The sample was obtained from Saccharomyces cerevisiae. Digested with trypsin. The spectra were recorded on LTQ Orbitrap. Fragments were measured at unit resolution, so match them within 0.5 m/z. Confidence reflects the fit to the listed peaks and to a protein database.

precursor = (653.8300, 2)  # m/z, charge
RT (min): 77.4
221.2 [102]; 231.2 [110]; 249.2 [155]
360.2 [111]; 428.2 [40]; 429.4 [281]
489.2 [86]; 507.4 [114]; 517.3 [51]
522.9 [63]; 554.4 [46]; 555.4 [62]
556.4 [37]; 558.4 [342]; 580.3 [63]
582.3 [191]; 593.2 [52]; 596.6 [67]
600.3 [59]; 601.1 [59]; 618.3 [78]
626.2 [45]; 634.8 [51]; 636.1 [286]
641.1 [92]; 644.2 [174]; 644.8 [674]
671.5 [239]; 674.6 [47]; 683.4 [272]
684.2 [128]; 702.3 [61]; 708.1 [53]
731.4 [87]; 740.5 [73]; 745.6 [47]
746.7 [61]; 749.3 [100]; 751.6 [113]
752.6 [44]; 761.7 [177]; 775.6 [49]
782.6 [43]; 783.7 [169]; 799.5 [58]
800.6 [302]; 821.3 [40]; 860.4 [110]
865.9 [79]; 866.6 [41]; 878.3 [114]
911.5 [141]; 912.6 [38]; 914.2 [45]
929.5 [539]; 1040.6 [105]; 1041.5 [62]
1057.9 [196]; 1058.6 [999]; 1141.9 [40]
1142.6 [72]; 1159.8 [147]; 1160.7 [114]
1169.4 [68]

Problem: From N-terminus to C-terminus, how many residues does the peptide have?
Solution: 10 amino acid residues.

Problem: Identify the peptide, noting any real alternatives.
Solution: FTEEEIEYLK[Label:13C(6)] [very strong]

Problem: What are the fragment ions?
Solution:
ion	m/z
y3	429.4
y4	558.4
y5	671.5
y6	800.6
y7	929.5
y8	1058.6
y9	1159.8
b2	249.2
b4	507.4
b7	878.3
y6-H2O	782.6
y7-H2O	911.5
y8-H2O	1040.6
y9-NH3	1142.6
b2-H2O	231.2
b3-H2O	360.2
b4-H2O	489.2
b5-H2O	618.3
b6-H2O	731.4
b7-H2O	860.4
a2	221.2
precursor-H2O++	644.8
y9 isotope	1160.7

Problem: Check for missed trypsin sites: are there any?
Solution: Zero.

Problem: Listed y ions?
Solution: y3, y4, y5, y6, y7, y8 and y9.